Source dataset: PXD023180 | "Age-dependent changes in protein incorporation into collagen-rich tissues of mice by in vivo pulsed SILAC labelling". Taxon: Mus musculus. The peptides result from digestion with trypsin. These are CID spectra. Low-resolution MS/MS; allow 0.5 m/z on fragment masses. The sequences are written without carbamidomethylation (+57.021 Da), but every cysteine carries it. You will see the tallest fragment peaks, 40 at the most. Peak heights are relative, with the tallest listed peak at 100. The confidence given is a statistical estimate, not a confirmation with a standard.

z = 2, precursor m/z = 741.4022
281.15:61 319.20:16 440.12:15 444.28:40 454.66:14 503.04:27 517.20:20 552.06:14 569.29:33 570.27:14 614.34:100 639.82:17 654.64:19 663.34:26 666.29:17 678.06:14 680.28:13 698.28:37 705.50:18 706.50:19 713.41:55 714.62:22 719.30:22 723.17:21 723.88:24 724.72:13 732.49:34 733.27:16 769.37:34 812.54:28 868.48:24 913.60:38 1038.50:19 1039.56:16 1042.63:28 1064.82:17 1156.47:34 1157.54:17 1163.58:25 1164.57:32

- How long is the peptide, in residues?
  Its length is 13 residues.

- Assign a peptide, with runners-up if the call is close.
  DPLNETVVGLYQK(+6)
Confidence: 0.99

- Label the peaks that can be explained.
  614.34 is y5; 281.15 is y2; 713.41 is y6; 444.28 is y3; 913.60 is y8; 769.37 is b7; 1156.47 is y10; 732.49 is parent-H2O²⁺; 569.29 is b5; 812.54 is y7; 1042.63 is y9; 868.48 is b8; 1038.50 is b10; 1157.54 is y10+i; 440.12 is b4; 570.27 is b5+i

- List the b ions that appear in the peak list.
  b4, b5, b7, b8 and b10.

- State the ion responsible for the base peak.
  m/z 614.34, ion y5, the last 5 residues (GLYQK), charge 1+.

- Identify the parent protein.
  Myosin-2 (Myh2, G3UW82), residues 602 to 614 (shared; other genes: 6).

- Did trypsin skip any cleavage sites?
  It has none.